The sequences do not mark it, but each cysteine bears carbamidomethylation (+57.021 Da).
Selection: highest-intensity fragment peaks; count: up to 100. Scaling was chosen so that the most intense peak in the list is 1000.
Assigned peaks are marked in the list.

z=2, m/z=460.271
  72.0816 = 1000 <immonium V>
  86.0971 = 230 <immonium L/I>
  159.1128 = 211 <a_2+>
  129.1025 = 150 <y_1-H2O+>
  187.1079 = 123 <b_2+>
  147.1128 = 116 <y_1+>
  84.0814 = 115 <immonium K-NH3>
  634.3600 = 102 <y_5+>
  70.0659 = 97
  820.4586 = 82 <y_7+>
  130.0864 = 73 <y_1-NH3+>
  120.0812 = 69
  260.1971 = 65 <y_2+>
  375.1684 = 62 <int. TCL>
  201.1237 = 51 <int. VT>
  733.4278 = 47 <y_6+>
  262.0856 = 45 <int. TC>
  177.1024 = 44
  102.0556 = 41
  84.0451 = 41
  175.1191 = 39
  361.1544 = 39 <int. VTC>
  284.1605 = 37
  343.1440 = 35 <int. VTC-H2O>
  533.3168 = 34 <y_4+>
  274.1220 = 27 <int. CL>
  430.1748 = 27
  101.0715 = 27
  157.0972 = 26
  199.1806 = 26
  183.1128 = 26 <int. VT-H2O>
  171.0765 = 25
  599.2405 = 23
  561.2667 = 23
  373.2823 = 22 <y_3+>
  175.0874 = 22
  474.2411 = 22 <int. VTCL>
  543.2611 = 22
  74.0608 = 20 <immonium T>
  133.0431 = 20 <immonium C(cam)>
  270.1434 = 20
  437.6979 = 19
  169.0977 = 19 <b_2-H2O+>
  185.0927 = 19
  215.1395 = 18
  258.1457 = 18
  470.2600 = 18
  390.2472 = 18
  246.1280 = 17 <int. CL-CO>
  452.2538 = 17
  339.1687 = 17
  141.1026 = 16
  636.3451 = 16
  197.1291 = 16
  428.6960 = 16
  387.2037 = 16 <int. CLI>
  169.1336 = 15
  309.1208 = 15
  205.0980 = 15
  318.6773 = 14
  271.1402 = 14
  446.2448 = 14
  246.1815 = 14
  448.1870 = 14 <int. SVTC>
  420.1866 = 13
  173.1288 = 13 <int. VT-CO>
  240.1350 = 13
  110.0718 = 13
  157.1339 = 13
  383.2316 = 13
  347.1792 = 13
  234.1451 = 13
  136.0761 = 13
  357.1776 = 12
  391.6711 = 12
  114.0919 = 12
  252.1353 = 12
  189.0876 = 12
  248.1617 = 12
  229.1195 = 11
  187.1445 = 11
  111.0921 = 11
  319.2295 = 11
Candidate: VSVTCLIK
Match confidence: very high, 99%
Alternatives: none in contention
Mods: only the fixed ones
Calculated mass: 918.5208 Da
Cleavages seen: 7 of 7
Neutral mass: 918.527 Da
Stretches of unproven order: none

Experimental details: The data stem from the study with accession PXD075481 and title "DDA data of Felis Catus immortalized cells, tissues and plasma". Taxon: Felis catus. Experimental condition: material: brain tissue; health: healthy. The sample was digested using trypsin. Mass spectrometer Q Exactive HF, fragmentation HCD.